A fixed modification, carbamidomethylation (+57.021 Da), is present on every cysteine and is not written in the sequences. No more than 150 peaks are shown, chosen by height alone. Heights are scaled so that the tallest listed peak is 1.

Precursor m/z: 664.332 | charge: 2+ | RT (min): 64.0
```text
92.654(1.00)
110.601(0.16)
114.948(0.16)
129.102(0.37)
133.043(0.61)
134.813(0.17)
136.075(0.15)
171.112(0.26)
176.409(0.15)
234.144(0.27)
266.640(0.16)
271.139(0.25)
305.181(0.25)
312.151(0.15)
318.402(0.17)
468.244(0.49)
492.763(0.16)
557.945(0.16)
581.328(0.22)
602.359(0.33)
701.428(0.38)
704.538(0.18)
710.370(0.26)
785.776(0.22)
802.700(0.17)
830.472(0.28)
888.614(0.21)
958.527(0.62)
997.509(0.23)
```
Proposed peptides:
- IGCSSLELYASK [0.99]
Calculated monoisotopic mass: 1326.6490 Da
Share of listed intensity explained: 38%
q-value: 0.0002
Measured neutral mass: 1326.649 Da
Order not fixed by the main ion series: I1-G2, S4-L6, S11-K12
Fragment assignments:
m/z 133.043: imm(C(cam))
m/z 468.244: y4+
m/z 129.102: y1-H2O+
m/z 234.144: y2+
m/z 710.370: y6+
m/z 171.112: b2+
m/z 305.181: y3+
m/z 997.509: y9+
m/z 581.328: y5+
m/z 136.075: imm(Y)

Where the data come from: This one is from Sparus aurata. Sample details: material: skin mucus; treatment: hypoxia. Enzyme used for proteolysis: trypsin. The mass spectrometer was Q Exactive.